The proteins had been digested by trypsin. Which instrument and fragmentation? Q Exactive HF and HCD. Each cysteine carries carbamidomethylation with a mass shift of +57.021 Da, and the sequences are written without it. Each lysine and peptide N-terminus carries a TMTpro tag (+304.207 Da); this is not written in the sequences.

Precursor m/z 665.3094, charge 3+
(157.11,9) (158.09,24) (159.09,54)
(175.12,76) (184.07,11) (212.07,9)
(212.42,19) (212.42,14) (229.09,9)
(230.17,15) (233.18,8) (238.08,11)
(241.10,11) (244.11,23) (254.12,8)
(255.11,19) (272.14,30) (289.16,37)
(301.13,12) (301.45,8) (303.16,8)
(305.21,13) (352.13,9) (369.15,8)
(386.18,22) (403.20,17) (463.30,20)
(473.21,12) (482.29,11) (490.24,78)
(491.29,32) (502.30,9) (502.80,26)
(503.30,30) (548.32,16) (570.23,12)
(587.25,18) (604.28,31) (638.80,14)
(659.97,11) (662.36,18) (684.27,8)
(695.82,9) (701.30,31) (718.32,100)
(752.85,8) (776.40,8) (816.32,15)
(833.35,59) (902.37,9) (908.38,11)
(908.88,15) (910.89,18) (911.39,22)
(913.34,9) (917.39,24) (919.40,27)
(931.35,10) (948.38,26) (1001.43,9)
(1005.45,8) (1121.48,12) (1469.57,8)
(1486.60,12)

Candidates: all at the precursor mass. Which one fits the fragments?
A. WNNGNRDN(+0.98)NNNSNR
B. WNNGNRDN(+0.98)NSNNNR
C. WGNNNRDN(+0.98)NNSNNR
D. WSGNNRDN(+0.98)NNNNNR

Selected: C, WGNNNRDN(+0.98)NNSNNR.

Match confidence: 99%
Peak annotations:
| m/z | ion |
|---|---|
| 718.32 | y(6) |
| 490.24 | y(4) |
| 175.12 | y(1) |
| 833.35 | y(7) |
| 159.09 | immonium W |
| 289.16 | y(2) |
| 491.29 | b(1) |
| 604.28 | y(5) |
| 701.30 | y(6)-NH3 |
| 272.14 | y(2)-NH3 |
| 948.38 | y(8) |
| 158.09 | y(1)-NH3 |
| 386.18 | y(3)-NH3 |
| 463.30 | a(1) |
| 587.25 | y(5)-NH3 |
| 662.36 | b(3) |
| 403.20 | y(3) |
| 548.32 | b(2) |
| 816.32 | y(7)-NH3 |
| 638.80 | b(8)++ |
| 305.21 | cleaved tag |
| 1486.60 | y(13)-NH3 |
| 473.21 | y(4)-NH3 |
| 931.35 | y(8)-NH3 |
| 695.82 | b(9)++ |
| 229.09 | int. NN |
| 157.11 | y(1)-H2O |
| 776.40 | b(4) |
| 752.85 | b(10)++ |